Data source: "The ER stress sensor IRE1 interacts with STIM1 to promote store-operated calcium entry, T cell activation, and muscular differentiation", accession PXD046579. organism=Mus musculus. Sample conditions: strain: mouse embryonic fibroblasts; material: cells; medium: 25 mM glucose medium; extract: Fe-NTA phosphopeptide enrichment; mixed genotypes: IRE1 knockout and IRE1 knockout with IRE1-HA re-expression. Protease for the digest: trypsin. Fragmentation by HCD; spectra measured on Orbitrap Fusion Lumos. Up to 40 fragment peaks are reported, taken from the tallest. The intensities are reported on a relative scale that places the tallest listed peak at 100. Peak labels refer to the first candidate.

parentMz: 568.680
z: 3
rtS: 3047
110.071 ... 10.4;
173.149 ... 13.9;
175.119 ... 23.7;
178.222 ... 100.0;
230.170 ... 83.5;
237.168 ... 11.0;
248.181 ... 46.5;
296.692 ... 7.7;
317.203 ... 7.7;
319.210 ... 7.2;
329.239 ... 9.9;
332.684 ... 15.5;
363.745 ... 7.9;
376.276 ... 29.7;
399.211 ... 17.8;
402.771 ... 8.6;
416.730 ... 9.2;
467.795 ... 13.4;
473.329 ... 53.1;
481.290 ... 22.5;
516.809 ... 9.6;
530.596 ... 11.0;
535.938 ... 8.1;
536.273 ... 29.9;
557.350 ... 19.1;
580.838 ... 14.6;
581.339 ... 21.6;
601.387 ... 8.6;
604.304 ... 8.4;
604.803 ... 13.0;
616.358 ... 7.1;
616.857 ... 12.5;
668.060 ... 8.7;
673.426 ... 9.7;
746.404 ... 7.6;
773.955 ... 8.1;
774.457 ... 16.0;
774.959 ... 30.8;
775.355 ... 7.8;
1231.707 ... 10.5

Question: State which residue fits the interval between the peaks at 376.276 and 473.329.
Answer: Taking the difference yields 97.053, in agreement with proline (P), residue mass 97.053.

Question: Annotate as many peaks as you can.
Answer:
376.276	y1
473.329	y2
237.168	y2(2+)
601.387	y4
481.290	b5(2+)
516.809	b6(2+)
580.838	b8(2+)
1231.707	b9
616.358	b9(2+)
230.170	cleaved tag

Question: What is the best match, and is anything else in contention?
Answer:
#1 [TMT6plex]-TK[TMT6plex]GSEAAGAPK[TMT6plex] | 99%

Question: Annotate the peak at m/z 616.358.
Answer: The ion observed at m/z 616.358 is b9(2+). It represents the first 9 residues (TKGSEAAGA), charge 2+.

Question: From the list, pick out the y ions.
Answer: y1, y2 and y4.

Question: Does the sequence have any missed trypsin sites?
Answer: The count is 1, after K2.